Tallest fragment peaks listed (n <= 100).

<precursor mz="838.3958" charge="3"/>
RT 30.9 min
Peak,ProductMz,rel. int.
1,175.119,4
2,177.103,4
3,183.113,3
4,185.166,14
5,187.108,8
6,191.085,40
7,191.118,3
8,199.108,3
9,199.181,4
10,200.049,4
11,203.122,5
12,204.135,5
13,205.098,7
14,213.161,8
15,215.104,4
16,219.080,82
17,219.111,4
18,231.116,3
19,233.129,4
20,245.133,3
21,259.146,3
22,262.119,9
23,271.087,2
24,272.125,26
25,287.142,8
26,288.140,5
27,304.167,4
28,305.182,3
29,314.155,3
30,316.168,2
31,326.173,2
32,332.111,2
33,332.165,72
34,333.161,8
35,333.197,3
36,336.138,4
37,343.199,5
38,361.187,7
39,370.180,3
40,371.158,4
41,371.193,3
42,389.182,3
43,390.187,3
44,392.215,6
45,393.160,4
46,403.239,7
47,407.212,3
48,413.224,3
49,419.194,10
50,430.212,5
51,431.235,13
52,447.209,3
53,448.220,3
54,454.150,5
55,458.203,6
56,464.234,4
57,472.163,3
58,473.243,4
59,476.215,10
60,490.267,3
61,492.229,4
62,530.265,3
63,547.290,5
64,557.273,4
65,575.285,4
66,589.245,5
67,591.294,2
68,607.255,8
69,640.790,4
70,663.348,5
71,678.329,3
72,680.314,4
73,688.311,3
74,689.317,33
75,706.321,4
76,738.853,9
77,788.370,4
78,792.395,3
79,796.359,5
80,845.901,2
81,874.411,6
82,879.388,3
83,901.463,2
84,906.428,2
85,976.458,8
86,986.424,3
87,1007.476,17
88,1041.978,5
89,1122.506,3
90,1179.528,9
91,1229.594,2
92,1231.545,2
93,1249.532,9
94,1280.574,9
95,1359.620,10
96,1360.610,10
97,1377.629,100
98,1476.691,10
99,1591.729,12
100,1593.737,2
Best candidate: SMLVMGFGVDVPTGDTNERDSTGK - secure
Formula: C104H169N29O39S2; Monoisotopic mass: 2512.1574 Da; Explained intensity: 76%; Backbone bonds with an ion: 18 of 23; Protein: Transporter (NITMOv2_1616, A0A0K2GAS0); Protein positions: 163-186; Taxon: Nitrospira moscoviensis; Stretches of unproven order: S1-M2, G6-F7, N17-E18, R19-D20, G23-K24
Fragment matches:
- 177.103: int GF-28
- 185.166: int LV-28
- 187.108: y2-17
- 191.085: a2
- 199.108: int PT
- 203.122: int VM-28
- 204.135: y2
- 205.098: int GF
- 213.161: int LV
- 215.104: int VD
- 219.080: b2
- 231.116: int VM
- 245.133: int ML
- 262.119: int GFG
- 272.125: int GVD
- 288.140: int VMG
- 304.167: a3
- 305.182: y3
- 314.155: b3-18
- 332.165: b3
- 336.138: int MGF
- 361.187: int GFGV
- 371.158: int PTGD
- 371.193: int GVDV
- 392.215: y4
- 393.160: int MGFG
- 403.239: a4
- 413.224: b4-18
- 419.194: int FGVD
- 431.235: b4
- 640.790: y12(2+)
- 663.348: y6
- 680.314: y13-18(2+)
- 689.317: y13(2+)
- 738.853: y14(2+)
- 796.359: y15(2+)
- 845.901: y16(2+)
- 874.411: y17(2+)
- 906.428: y8
- 976.458: y19(2+)
- 1007.476: y9
- 1041.978: y20(2+)
- 1122.506: y10
- 1179.528: y11
- 1280.574: y12
- 1359.620: y13-18
- 1360.610: y13-17
- 1377.629: y13
- 1476.691: y14
- 1591.729: y15

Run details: Taxonomy: Nitrospira moscoviensis. Peptides were generated by digestion with trypsin. Instrument used: Q Exactive.